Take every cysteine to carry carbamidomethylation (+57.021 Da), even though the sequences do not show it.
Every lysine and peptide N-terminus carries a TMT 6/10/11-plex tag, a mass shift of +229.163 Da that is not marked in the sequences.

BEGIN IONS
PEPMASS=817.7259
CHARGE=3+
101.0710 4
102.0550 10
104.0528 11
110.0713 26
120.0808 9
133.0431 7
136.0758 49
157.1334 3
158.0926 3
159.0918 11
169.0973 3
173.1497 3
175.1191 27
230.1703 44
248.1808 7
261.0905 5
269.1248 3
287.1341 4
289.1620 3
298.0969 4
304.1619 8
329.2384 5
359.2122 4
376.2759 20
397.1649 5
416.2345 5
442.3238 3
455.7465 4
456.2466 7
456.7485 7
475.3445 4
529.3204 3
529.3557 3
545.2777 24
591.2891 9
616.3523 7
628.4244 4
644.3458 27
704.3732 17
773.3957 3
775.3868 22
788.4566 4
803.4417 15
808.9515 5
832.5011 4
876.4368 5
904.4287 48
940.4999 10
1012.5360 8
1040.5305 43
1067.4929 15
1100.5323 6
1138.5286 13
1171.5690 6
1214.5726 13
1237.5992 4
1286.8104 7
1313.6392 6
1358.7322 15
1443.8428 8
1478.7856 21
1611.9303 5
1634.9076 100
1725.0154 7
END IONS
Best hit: EADVMEYAVNCHVITWER
How sure: high, 99%
Calculated monoisotopic mass: 2450.1562 Da; Precursor error: -0.1 ppm; Share of listed intensity explained: 58%; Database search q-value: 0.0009; From protein: Phosphatidylserine synthase 1 (PTDSS1, P48651); Protein positions: 143-160; Stretches of unproven order: A2-D3, T15-W16
Identified fragments: 175.1191 (y1), 304.1619 (y2), 591.2891 (y4), 704.3732 (y5), 803.4417 (y6), 940.4999 (y7), 1100.5323 (y8), 1214.5726 (y9), 1313.6392 (y10), 359.2122 (b1), 545.2777 (b3), 644.3458 (b4), 775.3868 (b5), 904.4287 (b6), 1067.4929 (b7), 1138.5286 (b8), 1237.5992 (b9), 158.0926 (y1-NH3), 287.1341 (y2-NH3), 616.3523 (a4), 876.4368 (a6), 261.0905 (internal ME), 298.0969 (internal CH), 397.1649 (internal CHV), 102.0550 (Imm-E), 104.0528 (Imm-M), 110.0713 (Imm-H), 133.0431 (Imm-C(cam)), 136.0758 (Imm-Y), 159.0918 (Imm-W), 230.1703 (intact tag)

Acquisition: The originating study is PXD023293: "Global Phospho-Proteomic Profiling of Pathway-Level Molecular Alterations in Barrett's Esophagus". The material is from Homo sapiens. The sample: material: esophageal biopsy; multiplexed: Barrett's esophagus, paired adjacent normal and non-Barrett's control biopsies. Digest: trypsin. MS/MS acquired on Q Exactive HF-X. Charge deconvolution was applied to those fragments whose charge was readable.